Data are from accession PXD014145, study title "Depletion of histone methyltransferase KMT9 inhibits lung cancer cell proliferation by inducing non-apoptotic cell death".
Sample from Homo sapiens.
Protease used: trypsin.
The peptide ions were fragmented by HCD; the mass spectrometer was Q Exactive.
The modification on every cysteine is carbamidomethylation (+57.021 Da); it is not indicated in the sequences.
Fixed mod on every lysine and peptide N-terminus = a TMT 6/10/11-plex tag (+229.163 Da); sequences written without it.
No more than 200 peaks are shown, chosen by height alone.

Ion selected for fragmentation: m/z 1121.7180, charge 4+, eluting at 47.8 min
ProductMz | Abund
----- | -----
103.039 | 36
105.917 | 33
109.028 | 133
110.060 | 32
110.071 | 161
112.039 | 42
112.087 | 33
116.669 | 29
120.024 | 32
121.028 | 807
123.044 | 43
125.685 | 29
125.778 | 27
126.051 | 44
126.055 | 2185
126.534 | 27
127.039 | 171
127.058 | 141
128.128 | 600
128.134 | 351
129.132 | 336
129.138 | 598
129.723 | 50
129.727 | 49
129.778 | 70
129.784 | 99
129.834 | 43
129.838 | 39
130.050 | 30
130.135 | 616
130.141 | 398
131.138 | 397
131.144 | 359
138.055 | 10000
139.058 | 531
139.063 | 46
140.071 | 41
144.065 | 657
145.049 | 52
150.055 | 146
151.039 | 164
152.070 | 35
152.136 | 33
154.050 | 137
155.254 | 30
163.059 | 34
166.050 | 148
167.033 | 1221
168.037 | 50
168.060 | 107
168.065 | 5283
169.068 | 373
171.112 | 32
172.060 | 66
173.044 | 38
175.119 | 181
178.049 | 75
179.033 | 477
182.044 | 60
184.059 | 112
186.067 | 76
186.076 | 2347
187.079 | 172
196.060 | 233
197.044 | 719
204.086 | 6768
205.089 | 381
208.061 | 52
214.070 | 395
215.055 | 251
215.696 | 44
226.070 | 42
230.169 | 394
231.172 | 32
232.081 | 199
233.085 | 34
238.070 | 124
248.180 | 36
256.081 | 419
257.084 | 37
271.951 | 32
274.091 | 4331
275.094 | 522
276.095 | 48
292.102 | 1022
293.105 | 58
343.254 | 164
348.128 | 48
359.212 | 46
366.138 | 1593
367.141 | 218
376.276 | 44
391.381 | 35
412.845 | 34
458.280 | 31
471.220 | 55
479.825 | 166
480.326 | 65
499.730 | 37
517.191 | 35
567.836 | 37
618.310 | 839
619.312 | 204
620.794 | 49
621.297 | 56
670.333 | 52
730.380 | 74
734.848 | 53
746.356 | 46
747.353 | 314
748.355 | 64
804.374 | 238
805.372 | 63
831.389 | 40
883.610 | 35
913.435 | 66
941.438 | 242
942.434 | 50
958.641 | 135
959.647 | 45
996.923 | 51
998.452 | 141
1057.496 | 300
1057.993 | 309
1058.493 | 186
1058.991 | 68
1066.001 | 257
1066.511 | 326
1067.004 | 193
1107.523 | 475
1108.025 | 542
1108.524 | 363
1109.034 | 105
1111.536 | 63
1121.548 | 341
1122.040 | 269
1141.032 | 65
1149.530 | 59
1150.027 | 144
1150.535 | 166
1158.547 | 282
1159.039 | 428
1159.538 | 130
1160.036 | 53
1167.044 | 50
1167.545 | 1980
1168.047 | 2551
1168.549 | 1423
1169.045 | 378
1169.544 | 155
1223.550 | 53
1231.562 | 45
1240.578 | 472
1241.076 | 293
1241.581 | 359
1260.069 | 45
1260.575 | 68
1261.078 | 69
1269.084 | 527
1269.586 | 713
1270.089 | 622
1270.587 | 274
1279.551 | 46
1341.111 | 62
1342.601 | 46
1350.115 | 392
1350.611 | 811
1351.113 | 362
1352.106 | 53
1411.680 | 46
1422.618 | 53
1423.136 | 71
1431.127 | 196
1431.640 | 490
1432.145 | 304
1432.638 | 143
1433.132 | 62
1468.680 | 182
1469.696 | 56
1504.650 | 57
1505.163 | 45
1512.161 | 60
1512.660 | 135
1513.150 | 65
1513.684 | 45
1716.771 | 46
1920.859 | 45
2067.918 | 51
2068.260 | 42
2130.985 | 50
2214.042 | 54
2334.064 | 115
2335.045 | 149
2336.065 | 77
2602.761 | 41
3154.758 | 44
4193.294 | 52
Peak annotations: y1 +R (175.119) | b1 +L (343.254) | b3 +CD (618.310) | b4 +E (747.353) | b5 +G (804.374) | b6 +H (941.438) | b7 +G (998.452) | b9 +LE (1240.578) | b11 +VE (1468.680) | a6 (913.435) | ox HexNAc fragment (138.055) | ox HexNAc fragment (144.065) | ox HexNAc-2H2O (168.065) | ox HexNAc-H2O (186.076) | ox HexNAc (204.086) | ox NeuAc-H2O (274.091) | ox NeuAc (292.102) | ox HexHexNAc (366.138) | Y0++ (1066.001) | Y1++ (1167.545) | Y2++ (1269.084) | Y3++ (1350.115) | Y4++ (1431.127) | internal-GL (171.112) | immonium H (110.071) | immonium R-NH3 (112.087) | tag ion (230.169) | reporter (128.128) | reporter (128.134) | reporter (129.132) | reporter (129.138) | reporter (130.135) | reporter (130.141) | reporter (131.138) | reporter (131.144) | ox HexNAc fragment isotope (139.058) | ox HexNAc-2H2O isotope (169.068) | ox HexNAc-H2O isotope (187.079) | ox HexNAc isotope (205.089) | tag ion isotope (231.172) | ox NeuAc-H2O isotope (275.094) | ox NeuAc-H2O 2nd isotope (276.095) | ox NeuAc isotope (293.105) | ox HexHexNAc isotope (367.141) | b3 isotope (619.312) | b4 isotope (748.355) | b5 isotope (805.372) | b6 isotope (942.434) | Y0++ isotope (1066.511) | Y0++ 2nd isotope (1067.004) | Y1++ isotope (1168.047) | Y1++ 2nd isotope (1168.549) | Y1++ 3rd isotope (1169.045) | b9 isotope (1241.581) | Y2++ isotope (1269.586) | Y2++ 2nd isotope (1270.089) | Y2++ 3rd isotope (1270.587) | Y3++ isotope (1350.611) | Y3++ 2nd isotope (1351.113) | Y4++ isotope (1431.640) | Y4++ 2nd isotope (1432.145) | Y4++ 3rd isotope (1432.638) | b11 isotope (1469.696)
Proposed sequence: LCDEGHGLEVEIN[Glycan:HexNAc4Hex5Fuc1NeuAc2]CTR isolated at M+2
Certainty: 90%
Cleavages seen: 9 of 15; Protein's organism: Homo sapiens; Observed mass: 4482.843 Da (M+2 peak); Stretches of unproven order: C2-D3, L8-E9, V10-E11, I12-T15